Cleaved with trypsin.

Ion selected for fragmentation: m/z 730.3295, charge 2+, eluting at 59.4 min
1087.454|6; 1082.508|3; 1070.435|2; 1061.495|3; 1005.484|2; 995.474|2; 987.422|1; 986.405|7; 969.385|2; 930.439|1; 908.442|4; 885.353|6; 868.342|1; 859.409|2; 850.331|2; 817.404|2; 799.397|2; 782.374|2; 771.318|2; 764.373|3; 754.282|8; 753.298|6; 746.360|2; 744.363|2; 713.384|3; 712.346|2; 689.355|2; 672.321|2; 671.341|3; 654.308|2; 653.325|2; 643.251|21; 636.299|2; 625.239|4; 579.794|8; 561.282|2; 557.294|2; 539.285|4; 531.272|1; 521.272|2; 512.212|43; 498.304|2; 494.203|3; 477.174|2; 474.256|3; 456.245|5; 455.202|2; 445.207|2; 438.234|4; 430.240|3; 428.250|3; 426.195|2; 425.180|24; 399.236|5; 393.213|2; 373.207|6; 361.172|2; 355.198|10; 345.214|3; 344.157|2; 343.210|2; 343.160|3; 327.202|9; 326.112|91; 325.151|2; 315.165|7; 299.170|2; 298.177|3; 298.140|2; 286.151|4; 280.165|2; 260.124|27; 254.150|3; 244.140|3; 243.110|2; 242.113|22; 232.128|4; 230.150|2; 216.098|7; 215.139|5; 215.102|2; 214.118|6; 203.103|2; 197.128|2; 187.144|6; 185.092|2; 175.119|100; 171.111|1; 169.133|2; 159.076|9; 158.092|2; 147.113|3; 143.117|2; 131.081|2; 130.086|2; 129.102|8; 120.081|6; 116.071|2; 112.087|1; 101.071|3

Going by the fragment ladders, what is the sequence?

The neutral mass is 1458.644 Da for the 2+ precursor at m/z 730.3295.

Beginning at water plus a proton (19.018), read the y ions from the C-terminus:
y1 175.119: +156.101 = R
y2 326.112: +150.993 = C(+47.98)
y3 425.180: +99.068 = V
y4 512.212: +87.032 = S
y5 643.251: +131.039 = M
y6 771.318: +128.067 = Q
y7 885.353: +114.035 = N
y8 986.405: +101.052 = T
y9 1087.454: +101.049 = T
Mass difference, last y ion to MH+: 372.20 = a gap (residues unknown)

b ions read from the N-terminal end; the starting point is a proton (1.007):
b2 159.076: +158.069 = tentatively A + S, or G + T, order unknown
b3 260.124: +101.048 = T
b4 373.207: +113.083 = L/I
b5 474.256: +101.049 = T
b? 817.404: +343.148 = a gap (residues unknown)

Partial sequence: <158.069>TLTTNQMSVC(triox)R. Read L as L or I.

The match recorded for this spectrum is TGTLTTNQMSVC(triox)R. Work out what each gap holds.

TG weighs 158.069, for the gap of 158.069.
Whole peptide: calculated 1458.644 Da, measured 1458.644.

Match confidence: high
Peak annotations: y1 (175.119), y2 (326.112), y4 (512.212), b3 (260.124), y3 (425.180), b3-H2O (242.113), y5 (643.251), b4-H2O (355.198), b2 (159.076), y6-NH3 (754.282), y8 (986.405), int(TN) (216.098), int(TL-CO) (187.144), y9 (1087.454), y7 (885.353), y6-H2O (753.298), b4 (373.207), int(TL) (215.139), b5-H2O (456.245), y5-H2O (625.239), a3 (232.128), a4 (345.214), y4-H2O (494.203), b5 (474.256), b7-H2O (671.341), imm. Q (101.071), a2 (131.081), b7-NH3 (672.321), int(TT-H2O) (185.092), y1-NH3 (158.092), b6-H2O (557.294), int(TL-H2O) (197.128), int(TNQ) (344.157), b8-H2O (799.397), b8 (817.404), int(NQ) (243.110), y6 (771.318), int(TT) (203.103), imm. R-NH3 (112.087), b9-H2O (930.439)